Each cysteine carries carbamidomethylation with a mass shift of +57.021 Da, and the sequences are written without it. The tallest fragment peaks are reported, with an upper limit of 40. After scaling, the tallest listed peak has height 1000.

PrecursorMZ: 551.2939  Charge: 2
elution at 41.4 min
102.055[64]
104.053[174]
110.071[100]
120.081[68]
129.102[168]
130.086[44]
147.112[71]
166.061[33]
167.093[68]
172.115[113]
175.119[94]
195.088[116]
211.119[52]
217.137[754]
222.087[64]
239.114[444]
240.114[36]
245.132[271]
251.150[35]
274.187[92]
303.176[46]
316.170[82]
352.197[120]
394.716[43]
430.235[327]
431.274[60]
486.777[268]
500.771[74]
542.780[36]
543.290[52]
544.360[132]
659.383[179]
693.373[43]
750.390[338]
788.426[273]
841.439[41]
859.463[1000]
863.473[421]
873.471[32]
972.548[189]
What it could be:
* THLGGYINAR - very high
Modified residues: none | Mass error: +0.5 ppm | Backbone bonds with an ion: 5 of 9 | Measured neutral mass: 1100.573 Da | Residues the ladder does not order: G5-A9
Peak identities: 110.07 imm(H), 175.12 y1, 211.12 a2, 239.11 b2, 352.20 b3, 500.77 y9(2+), 542.78 precursor-NH3(2+), 693.37 y6, 750.39 y7, 863.47 y8

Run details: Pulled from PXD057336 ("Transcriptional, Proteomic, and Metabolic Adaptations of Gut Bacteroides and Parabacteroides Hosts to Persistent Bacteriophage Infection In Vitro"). The study asks how gut Bacteroides and Parabacteroides hosts adapt to persistent phage infection (crAss-like and other phages), allowing phage and host to coexist. Four phage-host pairs were serially co-cultured with phage, or without phage as controls, for 5 days in FAB medium, with 4 biological replicates each. Cell pellets and culture supernatants were collected at mid-log phase on day 5 for proteomics. Cleavage enzyme: trypsin. Data were collected with HCD fragmentation on Orbitrap Exploris 480.